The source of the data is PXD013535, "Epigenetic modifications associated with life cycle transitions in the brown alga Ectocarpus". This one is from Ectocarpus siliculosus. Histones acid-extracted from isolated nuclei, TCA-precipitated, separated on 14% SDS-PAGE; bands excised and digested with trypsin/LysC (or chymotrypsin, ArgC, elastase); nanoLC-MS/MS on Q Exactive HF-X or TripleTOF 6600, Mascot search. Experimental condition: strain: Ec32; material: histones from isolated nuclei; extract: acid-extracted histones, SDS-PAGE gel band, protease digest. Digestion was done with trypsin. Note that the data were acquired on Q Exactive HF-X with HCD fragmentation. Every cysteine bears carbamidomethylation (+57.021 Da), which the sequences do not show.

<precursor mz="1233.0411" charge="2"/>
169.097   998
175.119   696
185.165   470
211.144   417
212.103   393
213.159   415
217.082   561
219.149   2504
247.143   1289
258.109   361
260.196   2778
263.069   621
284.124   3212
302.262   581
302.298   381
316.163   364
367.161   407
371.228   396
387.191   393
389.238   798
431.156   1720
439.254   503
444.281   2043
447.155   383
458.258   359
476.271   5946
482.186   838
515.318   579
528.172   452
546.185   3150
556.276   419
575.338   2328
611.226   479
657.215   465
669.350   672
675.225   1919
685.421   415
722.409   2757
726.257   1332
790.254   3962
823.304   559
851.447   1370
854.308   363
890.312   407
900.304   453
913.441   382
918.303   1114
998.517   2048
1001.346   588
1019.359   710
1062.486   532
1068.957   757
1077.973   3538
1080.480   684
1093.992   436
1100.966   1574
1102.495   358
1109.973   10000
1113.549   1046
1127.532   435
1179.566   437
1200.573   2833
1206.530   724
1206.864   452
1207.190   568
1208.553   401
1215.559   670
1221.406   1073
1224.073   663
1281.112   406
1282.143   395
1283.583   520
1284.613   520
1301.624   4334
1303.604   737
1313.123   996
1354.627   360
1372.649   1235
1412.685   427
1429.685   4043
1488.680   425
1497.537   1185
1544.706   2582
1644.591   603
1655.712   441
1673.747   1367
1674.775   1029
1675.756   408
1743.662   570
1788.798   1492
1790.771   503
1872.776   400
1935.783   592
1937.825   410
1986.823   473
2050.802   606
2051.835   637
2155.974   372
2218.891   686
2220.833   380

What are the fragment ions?
y2 +IK (260.196), y3 +E (389.238), y4 +S (476.271), y5 +V (575.338), y6 +F (722.409), y7 +E (851.447), y8 +F (998.517), y9 +D (1113.549), y10 +S (1200.573), y11 +T (1301.624), y12 +A (1372.649), y13 +G (1429.685), y14 +D (1544.706), y15 +E (1673.747), y20^2+ (1109.973), b2 +FV (247.143), b16 (1743.662), y3-H2O (371.228), y4-H2O (458.258), y20-CH4SO^2+ (1077.973), y20-H2O^2+ (1100.966), a2 (219.149), int(PA) (169.097), int(SE) (217.082), int(DM[+15.9949]) (263.069), int(PAD) (284.124), int(PADM[+15.9949]) (431.156), int(PADM[+15.9949]D) (546.185), int(PADM[+15.9949]DE) (675.225)

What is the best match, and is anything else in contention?
  FVPADM[+15.9949]DEDGATSDFEFVSEIK - 0.99

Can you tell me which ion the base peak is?
mz=1109.973; ion=y20^2+; description=the last 20 residues (PADMDEDGATSDFEFVSEIK), charge 2+

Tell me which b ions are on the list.
b2 and b16.

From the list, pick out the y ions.
y2, y3, y4, y5, y6, y7, y8, y9, y10, y11, y12, y13, y14, y15 and y20.